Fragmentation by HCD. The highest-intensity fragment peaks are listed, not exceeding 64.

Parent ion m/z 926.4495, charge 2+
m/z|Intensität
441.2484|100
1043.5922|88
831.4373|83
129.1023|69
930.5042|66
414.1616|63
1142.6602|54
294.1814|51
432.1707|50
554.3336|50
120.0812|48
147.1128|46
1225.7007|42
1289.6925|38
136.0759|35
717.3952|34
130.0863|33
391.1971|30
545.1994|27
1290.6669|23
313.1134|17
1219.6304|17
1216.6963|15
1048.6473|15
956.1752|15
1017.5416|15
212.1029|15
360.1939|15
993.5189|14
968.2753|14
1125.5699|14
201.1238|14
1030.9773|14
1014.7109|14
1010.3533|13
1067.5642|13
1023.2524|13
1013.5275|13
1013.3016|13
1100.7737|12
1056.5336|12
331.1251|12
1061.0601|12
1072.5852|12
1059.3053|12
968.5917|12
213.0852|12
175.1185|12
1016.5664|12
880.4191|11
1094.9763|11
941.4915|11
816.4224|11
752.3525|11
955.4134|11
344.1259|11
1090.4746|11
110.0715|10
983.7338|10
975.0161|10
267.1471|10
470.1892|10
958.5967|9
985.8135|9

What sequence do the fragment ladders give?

Precursor (2+) at m/z 926.4495: neutral mass 1850.884 Da.

In the y series, reading runs from the C-terminus and begins at water plus a proton (19.018):
y1 147.1128: +128.0950 = K
y2 294.1814: +147.0686 = F
y3 441.2484: +147.0670 = F
y4 554.3336: +113.0852 = L/I
y5 717.3952: +163.0616 = Y
y6 831.4373: +114.0421 = N
y7 930.5042: +99.0669 = V
y8 1043.5922: +113.0880 = L/I
y9 1142.6602: +99.0680 = V
y10 1289.6925: +147.0323 = M(+15.99)
From: last y ion; to: whole peptide (MH+); difference: 562.20 = an unassigned stretch

From the N-terminus, the b series, with one proton (1.007) as its origin:
b? 331.1251: +330.1178 = an unassigned stretch
b? 432.1707: +101.0456 = T

Across the two ladders, b 432.1707 to the complement of y 1289.6925: 131.04 = M

Sequence with mass gaps: [330.1178 Da]TMM(ox)VLVNYLFFK. Leu and Ile weigh the same, so both are written L.

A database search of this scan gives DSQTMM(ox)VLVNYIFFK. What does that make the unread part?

330.1178 Da is DSQ, whose residues add up to 330.118.
The peptide's calculated mass is 1850.895 Da.

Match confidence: almost certain
Peak labels:
147.1128: y1
294.1814: y2
441.2484: y3
554.3336: y4
717.3952: y5
831.4373: y6
930.5042: y7
1043.5922: y8
1142.6602: y9
1289.6925: y10
331.1251: b3
432.1707: b4
129.1023: y1-H2O
130.0863: y1-NH3
1225.7007: y10-CH4SO
816.4224: y13-H2O++
313.1134: b3-H2O
414.1616: b4-H2O
545.1994: b5-H2O
360.1939: M(ox)VL internal
391.1971: NYI internal
120.0812: imm. F
136.0759: imm. Y